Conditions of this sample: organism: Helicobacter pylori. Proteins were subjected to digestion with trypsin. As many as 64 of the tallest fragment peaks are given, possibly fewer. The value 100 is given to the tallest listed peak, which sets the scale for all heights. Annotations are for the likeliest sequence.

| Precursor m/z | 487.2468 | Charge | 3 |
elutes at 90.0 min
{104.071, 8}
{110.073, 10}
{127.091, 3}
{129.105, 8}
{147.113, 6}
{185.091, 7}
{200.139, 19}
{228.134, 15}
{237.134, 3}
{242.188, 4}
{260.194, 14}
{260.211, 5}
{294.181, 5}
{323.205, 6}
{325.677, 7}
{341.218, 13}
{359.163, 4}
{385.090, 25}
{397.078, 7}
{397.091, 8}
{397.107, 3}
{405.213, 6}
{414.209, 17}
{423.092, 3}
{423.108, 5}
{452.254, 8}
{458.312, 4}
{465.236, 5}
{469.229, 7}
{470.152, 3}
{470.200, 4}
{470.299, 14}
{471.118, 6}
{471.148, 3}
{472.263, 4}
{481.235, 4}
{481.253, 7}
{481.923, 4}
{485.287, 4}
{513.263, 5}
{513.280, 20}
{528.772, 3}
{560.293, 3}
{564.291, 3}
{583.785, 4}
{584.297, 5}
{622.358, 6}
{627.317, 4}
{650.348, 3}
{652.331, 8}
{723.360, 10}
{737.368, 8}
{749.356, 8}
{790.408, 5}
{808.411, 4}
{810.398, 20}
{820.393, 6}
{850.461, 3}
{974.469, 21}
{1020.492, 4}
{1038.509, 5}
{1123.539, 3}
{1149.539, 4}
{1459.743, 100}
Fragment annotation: 110.073 [immonium H] | 147.113 [y1] | 294.181 [y2] | 325.677 [b5^2+] | 405.213 [y3-NH3] | 414.209 [b3] | 465.236 [y8-H2O^2+] | 481.253 [p-H2O^3+] | 485.287 [a4] | 513.280 [b4] | 583.785 [b10^2+] | 650.348 [b5] | 652.331 [y5] | 723.360 [y6] | 737.368 [b6] | 790.408 [b7-H2O] | 808.411 [b7] | 810.398 [y7] | 1020.492 [b9-H2O] | 1038.509 [b9] | 1149.539 [b10-NH3]
Shortlist: {"[+57.0215]-RAEVHSATEQFK": "moderate", "RAE[+57.0215]VHSATEQFK": "very weak"}